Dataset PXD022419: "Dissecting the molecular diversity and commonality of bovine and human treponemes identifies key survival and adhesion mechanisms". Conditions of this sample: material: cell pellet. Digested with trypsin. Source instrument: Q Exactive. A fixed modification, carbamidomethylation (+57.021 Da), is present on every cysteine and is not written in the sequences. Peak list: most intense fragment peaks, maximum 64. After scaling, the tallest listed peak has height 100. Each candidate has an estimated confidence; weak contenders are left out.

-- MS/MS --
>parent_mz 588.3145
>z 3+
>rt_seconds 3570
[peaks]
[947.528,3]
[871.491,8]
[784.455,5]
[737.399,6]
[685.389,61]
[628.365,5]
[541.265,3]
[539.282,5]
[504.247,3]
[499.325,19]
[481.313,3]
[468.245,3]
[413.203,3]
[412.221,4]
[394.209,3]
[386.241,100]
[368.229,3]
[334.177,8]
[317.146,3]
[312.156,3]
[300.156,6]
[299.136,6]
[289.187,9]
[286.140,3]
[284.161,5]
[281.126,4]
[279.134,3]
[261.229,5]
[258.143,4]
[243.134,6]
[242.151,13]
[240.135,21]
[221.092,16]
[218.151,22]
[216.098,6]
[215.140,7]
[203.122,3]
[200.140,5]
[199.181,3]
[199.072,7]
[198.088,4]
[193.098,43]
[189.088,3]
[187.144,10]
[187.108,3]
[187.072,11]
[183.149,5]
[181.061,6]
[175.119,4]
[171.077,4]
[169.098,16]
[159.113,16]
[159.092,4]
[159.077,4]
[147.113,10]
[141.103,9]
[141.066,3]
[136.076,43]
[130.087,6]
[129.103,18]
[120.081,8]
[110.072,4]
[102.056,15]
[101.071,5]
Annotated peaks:
101.071,imm. Q
102.056,imm. E
129.103,y1-H2O
130.087,y1-NH3
136.076,imm. Y
141.103,int PA-CO
147.113,y1
159.077,int GE-CO
159.113,int SV-CO
169.098,int PA
171.077,int ST-H2O
187.072,int GE
187.108,int SV
187.144,int TI-CO
189.088,int ST
193.098,a2
198.088,int QS-H2O
200.140,y2-H2O
215.140,int TI
216.098,int QS
218.151,y2
221.092,b2
240.135,int PAA
242.151,int IQ
243.134,int IE
286.140,int VGE
289.187,y3
299.136,int QST-H2O
300.156,int GEL
317.146,int QST
334.177,b3
368.229,y4-H2O
386.241,y4
499.325,y5
628.365,y6
685.389,y7
784.455,y8
871.491,y9
Putative peptide: GYIQSTIESVGELPAAK (0.99)
Mods: none; Elemental formula: C78H127N19O27; Calculated monoisotopic mass: 1761.9149 Da; Backbone bonds with an ion: 11 of 16; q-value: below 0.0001